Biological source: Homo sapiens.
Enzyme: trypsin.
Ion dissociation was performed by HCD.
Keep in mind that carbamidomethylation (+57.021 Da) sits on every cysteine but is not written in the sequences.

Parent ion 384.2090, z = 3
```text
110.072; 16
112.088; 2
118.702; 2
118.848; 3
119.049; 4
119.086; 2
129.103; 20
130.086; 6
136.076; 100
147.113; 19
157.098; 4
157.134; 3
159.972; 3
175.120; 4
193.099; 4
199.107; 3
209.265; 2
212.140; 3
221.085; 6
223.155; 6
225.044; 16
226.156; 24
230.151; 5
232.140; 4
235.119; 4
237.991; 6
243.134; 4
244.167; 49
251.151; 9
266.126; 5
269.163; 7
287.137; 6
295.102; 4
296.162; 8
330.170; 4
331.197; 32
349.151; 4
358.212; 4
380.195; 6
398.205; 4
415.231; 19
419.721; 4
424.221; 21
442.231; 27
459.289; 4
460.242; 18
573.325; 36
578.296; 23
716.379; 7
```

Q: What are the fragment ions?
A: 147.113 [y1], 244.167 [y2], 331.197 [y3], 460.242 [y4], 573.325 [y5], 230.151 [b2], 358.212 [b3], 415.231 [b4], 578.296 [b5], 129.103 [y1-H2O], 130.086 [y1-NH3], 226.156 [y2-H2O], 157.098 [y3-H2O++], 442.231 [y4-H2O], 212.140 [b2-H2O], 398.205 [b4-NH3], 243.134 [int. LE], 287.137 [int. TQG], 349.151 [int. QGY], 136.076 [Y immonium]

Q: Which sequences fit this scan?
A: KTQGYLESPK
How sure: 0.99

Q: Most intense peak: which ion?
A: You are looking at Y immonium at m/z 136.076, which corresponds to the immonium ion of tyrosine.